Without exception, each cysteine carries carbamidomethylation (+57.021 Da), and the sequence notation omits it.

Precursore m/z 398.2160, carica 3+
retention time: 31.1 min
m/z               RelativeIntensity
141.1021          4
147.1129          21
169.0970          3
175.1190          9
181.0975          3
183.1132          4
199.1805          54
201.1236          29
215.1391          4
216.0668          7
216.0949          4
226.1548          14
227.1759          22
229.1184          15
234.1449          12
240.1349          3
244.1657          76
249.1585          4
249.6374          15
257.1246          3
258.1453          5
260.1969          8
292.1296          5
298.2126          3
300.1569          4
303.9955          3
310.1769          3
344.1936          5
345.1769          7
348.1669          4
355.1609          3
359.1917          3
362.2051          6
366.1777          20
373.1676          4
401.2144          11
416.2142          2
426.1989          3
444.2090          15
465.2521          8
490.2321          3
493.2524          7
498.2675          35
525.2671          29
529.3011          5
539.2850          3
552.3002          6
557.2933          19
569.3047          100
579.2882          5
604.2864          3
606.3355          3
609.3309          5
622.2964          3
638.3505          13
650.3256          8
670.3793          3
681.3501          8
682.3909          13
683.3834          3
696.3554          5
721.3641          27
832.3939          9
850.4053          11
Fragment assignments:
147.11	y1 +K
244.17	y2 +P
359.19	y3 +D
609.33	y5 +HI
229.12	b2 +VE
300.16	b3 +A
721.36	b7
226.15	y2-H2O
201.12	a2
257.12	int(AAN)
366.18	int(HID)
Candidate: VEAANVHIDPK
Certainty: confident
Molecular formula: C52H85N15O17
Calculated mass: 1191.6248 Da
Mass error: +1.2 ppm
Matched intensity: 29%
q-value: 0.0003
From protein: Cadherin 11 (CDH11, A2VDQ6)
Organism: Bos taurus
Order not shown by the fragments: V1-E2, A4-V6

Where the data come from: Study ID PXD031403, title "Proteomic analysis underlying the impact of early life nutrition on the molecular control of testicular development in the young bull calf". Taxonomy: Bos taurus. Sample conditions: material: testes parenchyma. The proteins were cleaved with trypsin. How were the spectra acquired? On Q Exactive, using HCD.